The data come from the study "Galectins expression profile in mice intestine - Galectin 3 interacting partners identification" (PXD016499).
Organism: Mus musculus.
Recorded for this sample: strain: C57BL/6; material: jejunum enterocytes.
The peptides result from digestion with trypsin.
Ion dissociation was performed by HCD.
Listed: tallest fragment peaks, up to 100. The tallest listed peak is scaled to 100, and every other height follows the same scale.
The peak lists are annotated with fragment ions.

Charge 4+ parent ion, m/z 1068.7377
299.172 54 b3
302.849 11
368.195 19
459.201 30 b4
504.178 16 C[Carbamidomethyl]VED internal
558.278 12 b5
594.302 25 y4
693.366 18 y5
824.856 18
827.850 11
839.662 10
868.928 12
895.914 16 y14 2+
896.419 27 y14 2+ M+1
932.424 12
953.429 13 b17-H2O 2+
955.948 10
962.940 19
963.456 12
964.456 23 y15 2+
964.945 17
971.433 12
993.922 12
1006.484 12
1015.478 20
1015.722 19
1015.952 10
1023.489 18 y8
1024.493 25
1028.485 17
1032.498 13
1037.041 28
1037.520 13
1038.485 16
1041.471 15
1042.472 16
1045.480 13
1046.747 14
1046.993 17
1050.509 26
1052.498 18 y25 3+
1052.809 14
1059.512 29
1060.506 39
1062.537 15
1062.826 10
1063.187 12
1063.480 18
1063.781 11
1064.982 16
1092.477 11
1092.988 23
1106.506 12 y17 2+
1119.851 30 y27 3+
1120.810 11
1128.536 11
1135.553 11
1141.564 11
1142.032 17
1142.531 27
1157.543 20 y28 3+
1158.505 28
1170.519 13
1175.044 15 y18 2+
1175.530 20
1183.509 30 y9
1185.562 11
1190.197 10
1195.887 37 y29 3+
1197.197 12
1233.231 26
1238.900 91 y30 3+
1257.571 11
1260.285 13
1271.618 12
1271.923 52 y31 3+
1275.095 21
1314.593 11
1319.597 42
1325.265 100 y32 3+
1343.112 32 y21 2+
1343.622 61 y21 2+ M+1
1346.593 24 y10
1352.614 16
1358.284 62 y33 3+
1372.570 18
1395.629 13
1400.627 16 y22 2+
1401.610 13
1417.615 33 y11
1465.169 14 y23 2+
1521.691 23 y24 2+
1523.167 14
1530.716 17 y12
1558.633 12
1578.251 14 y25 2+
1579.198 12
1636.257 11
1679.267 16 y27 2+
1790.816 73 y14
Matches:
1. AQVC[Carbamidomethyl]VEDISDILEDHAQHHFHPYIAYC[Carbamidomethyl]SNEVYQQR, firm, 99%
Modified residues: carbamidomethylation on C4 and carbamidomethylation on C27; Formula: C186H271N53O60S2; Monoisotopic mass: 4270.9225 Da; Mass error: -0.2 ppm; Backbone bonds with an ion: 23 of 34; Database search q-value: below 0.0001; Organism: Mus musculus